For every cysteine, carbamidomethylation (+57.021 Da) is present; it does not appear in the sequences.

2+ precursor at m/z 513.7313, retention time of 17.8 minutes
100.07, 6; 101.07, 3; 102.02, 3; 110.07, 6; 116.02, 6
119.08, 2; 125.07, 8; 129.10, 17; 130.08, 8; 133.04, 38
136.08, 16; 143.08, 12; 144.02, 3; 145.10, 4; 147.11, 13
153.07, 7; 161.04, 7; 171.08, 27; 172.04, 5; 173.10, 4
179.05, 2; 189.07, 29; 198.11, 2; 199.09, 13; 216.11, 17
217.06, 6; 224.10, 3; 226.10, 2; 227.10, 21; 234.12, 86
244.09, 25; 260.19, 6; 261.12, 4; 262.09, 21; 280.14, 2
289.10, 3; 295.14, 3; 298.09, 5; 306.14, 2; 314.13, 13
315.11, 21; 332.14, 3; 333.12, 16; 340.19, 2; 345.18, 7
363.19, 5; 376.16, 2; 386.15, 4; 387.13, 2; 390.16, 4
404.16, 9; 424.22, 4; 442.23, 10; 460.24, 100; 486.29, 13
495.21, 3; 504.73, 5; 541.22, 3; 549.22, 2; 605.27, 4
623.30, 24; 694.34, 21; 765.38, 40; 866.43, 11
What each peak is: y(1)-H2O (129.10), a(1) (133.04), immonium Y (136.08), int. AA (143.08), y(1) (147.11), b(2) (262.09), int. AAY (306.14), int. PES (314.13), b(3)-H2O (315.11), b(3) (333.12), y(3)-H2O (345.18), y(3) (363.19), a(4) (376.16), b(4)-H2O (386.15), int. YPE (390.16), b(4) (404.16), y(4)-H2O (442.23), y(4) (460.24), parent-H2O^2 (504.73), b(5)-H2O (549.22), y(5) (623.30), y(6) (694.34), y(7) (765.38), y(8) (866.43)
Candidate peptides:
  CTAAYPESK (0.99)
PTMs: only the fixed ones
Monoisotopic mass: 1025.4488 Da
Precursor mass error: -0.7 ppm
Protein match: Immunoglobulin heavy constant alpha 1 (IGHA1, P01876)
Residues: 204-212
Species: Homo sapiens
Termini: one end was not made by the enzyme
Order taken from the database: E7-S8

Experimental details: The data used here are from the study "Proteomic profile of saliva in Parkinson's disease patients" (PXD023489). Species sampled: Homo sapiens. Sample details: material: saliva. Protease: trypsin. Which instrument? Q Exactive.